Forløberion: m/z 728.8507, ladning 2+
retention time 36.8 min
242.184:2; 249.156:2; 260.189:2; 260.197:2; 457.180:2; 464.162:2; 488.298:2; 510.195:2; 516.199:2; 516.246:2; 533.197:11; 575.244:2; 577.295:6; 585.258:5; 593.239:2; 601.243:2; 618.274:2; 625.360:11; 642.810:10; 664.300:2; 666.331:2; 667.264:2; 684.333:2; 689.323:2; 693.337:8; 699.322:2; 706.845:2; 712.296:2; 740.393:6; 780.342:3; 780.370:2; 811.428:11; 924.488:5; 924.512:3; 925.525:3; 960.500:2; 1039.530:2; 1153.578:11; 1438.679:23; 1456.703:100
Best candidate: ATMNDLADHDLLK, 0.99
Formula: C61H101N17O22S
Calculated monoisotopic mass: 1455.7028 Da
Backbone bonds with an ion: 9 of 12
Neutral mass: 1455.687 Da
Marked peaks:
ion	m/z
y2	260.197
y5	625.360
y6	740.393
y7	811.428
y8	924.512
y9	1039.530
y10	1153.578
y10++	577.295
y11++	642.810
y12++	693.337
b5	533.197
y2-H2O	242.184
y12-H2O++	684.333
b7-H2O	699.322
parent	1456.703

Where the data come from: Proteolytic enzyme: trypsin.